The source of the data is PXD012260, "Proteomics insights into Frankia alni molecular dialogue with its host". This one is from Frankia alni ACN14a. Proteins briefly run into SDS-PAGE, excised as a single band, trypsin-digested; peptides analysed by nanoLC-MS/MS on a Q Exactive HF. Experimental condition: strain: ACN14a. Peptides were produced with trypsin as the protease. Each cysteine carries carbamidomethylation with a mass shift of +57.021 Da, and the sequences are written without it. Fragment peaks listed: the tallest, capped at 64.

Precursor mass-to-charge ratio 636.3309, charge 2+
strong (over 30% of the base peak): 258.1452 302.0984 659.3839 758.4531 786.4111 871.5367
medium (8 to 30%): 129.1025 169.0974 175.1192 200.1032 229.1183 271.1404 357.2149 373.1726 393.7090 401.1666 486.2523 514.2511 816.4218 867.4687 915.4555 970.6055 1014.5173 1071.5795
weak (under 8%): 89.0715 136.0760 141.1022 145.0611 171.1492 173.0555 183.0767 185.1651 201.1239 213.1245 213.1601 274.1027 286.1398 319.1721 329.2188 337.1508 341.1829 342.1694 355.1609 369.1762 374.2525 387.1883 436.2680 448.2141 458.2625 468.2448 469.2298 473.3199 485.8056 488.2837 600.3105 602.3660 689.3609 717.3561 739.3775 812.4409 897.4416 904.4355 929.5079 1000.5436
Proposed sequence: SGLVEPGALESGR
Est. probability: 0.99
Mods: none
Chemical formula: C53H90N16O20
Error: -3.5 ppm
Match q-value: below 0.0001
Organism: Frankia alni
Order not fixed by the main ion series: S1-G2, G7-L9, S11-G12
Labelled peaks:
ion	m/z
y8	786.4111
b3	258.1452
y9	915.4555
y1	175.1192
y8 2+	393.7090
b5	486.2523
y10	1014.5173
b4	357.2149
internal-ESG	274.1027
y9-H2O	897.4416
internal-EPGA	355.1609
y7	689.3609
internal-LESG	387.1883
a4	329.2188
b5-H2O	468.2448
y4	448.2141
y3	319.1721
b2	145.0611
a5	458.2625